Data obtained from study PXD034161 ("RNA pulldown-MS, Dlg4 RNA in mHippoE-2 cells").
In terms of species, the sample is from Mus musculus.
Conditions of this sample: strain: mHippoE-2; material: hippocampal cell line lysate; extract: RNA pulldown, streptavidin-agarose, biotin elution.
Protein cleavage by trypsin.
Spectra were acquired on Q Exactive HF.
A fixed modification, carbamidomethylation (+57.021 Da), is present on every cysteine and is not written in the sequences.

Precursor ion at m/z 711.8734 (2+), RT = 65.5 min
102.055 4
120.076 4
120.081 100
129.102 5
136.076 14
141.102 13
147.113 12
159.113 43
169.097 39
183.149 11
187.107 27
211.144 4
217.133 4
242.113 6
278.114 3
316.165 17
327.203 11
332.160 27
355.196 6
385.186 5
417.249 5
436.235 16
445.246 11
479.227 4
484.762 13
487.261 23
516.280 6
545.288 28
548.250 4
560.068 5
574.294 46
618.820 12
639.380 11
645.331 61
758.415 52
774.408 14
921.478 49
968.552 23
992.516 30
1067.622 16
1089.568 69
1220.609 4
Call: VSFPAYLASPAGSR
Posterior probability: 99%
Mods: none | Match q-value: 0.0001 | Protein match: Rho guanine nucleotide exchange factor 17 (Arhgef17, Q80U35) | Residues: 369-382 | Species: Mus musculus | Residues whose order the peaks leave open: V1-S2, P10-R14
Matched peaks:
487.26 → y5
574.29 → y6
645.33 → y7
758.42 → y8
921.48 → y9
992.52 → y10
1089.57 → y11
545.29 → y11^2+
618.82 → y12^2+
187.11 → b2
169.10 → b2-18
316.17 → b3-18
159.11 → a2
332.16 → int SFP
445.25 → int PAYL
479.23 → int FPAY
516.28 → int PAYLA
120.08 → Imm-F
136.08 → Imm-Y